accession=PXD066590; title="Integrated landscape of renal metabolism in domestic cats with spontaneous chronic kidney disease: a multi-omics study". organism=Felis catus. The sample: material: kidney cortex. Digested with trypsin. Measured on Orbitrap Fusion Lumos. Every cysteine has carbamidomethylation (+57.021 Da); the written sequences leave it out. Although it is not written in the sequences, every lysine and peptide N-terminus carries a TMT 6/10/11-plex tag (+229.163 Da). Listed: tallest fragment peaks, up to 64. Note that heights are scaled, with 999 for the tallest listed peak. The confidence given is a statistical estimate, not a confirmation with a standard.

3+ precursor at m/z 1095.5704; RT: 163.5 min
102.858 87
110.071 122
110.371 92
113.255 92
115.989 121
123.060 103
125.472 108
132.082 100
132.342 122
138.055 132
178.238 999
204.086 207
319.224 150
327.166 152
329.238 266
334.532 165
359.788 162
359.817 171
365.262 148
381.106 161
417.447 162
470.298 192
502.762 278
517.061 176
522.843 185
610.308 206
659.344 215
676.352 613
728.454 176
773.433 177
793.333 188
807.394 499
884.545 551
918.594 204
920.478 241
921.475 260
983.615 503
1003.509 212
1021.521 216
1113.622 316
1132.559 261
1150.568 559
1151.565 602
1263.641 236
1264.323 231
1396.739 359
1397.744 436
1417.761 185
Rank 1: VMSEMLTELVPTQAEPADVELLQELNR
Confidence: very likely
Modified residues: only the fixed ones
Precursor mass error: +0.3 ppm
Matched intensity: 45%
Protein match: Target of myb1 membrane trafficking protein (TOM1, A0ABI7Z3R3)
Protein's organism: Felis catus
Observed mass: 3283.689 Da
Annotation:
| m/z | ion |
|---|---|
| 327.166 | internal PTQ |
| 329.238 | b1 |
| 659.344 | y5 |
| 676.352 | b4 |
| 807.394 | b5 |
| 920.478 | b6 |
| 921.475 | b6+i |
| 1003.509 | b7-18 |
| 1021.521 | b7 |
| 1113.622 | y9 |
| 1132.559 | b8-18 |
| 1150.568 | b8 |
| 1151.565 | b8+i |
| 1263.641 | b9 |
| 1396.739 | y12 |
| 1397.744 | y12+i |